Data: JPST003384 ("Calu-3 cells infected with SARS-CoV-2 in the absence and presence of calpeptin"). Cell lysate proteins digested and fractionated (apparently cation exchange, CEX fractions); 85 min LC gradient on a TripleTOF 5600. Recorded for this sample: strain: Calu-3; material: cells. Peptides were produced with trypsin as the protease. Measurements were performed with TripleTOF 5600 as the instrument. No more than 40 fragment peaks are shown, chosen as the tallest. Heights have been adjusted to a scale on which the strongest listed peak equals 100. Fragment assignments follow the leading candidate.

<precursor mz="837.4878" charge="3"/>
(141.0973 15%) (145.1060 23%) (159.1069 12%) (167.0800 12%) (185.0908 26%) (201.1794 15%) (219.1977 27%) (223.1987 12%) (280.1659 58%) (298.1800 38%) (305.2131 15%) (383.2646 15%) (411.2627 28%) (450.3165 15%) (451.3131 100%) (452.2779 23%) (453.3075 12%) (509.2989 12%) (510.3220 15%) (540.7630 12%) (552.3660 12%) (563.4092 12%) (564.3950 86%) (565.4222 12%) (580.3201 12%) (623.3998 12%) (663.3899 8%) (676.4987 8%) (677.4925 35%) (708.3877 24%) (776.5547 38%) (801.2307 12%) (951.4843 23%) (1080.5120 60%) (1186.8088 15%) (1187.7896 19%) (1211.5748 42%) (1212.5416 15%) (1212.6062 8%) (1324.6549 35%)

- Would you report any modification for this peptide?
  Yes, as follows: an iTRAQ 8-plex tag on the N-terminus and an iTRAQ 8-plex tag on K17.

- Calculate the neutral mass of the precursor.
  Using (m/z − 1.00728) × 3, the mass is 2509.442 Da.

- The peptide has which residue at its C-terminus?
  K, that is, lysine.

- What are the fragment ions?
  167.0800 PS-H2O internal; 185.0908 PS internal; 305.2131 cleaved tag; 451.3131 y1; 452.2779 b1; 509.2989 b2; 564.3950 y2; 677.4925 y3; 708.3877 b4; 776.5547 y4; 951.4843 b6; 1080.5120 b7; 1186.8088 y8; 1211.5748 b8; 1324.6549 b9

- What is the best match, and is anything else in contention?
  (+304.21)-FGAQNEEMLPSILVLLK(+304.21)
How sure: 99%

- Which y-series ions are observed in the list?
  y1, y2, y3, y4 and y8.

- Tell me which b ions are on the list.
  b1, b2, b4, b6, b7, b8 and b9.

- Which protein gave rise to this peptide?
  Coatomer subunit gamma-1 (COPG1, Q9Y678), residues 498 to 514.